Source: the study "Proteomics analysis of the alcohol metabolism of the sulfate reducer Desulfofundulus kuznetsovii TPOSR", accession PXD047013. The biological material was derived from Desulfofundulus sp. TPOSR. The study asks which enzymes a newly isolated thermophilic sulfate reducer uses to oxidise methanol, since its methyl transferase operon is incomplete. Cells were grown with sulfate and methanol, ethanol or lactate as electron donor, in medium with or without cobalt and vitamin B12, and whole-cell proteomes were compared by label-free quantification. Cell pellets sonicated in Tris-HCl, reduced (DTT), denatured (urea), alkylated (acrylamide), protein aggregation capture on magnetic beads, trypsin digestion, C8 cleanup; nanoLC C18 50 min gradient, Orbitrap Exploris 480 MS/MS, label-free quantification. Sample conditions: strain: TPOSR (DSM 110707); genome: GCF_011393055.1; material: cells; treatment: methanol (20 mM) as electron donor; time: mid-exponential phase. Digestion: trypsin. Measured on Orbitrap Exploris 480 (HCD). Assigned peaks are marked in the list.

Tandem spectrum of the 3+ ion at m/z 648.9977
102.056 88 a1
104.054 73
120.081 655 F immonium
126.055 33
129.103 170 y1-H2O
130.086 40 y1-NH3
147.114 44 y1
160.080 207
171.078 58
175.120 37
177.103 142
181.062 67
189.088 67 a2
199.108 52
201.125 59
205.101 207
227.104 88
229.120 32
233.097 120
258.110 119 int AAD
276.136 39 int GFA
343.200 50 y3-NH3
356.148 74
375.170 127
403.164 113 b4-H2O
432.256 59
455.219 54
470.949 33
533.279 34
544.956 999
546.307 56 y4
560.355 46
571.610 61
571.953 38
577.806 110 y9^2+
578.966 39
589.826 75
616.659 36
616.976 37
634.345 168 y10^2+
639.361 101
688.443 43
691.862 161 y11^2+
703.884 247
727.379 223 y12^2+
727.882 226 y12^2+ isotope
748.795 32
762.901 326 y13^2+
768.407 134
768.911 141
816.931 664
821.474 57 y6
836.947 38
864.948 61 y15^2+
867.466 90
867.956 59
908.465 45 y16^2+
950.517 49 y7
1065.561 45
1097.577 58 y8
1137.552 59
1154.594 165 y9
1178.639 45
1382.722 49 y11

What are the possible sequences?
1) ESGFAADIGFEKFWNVK [fairly high]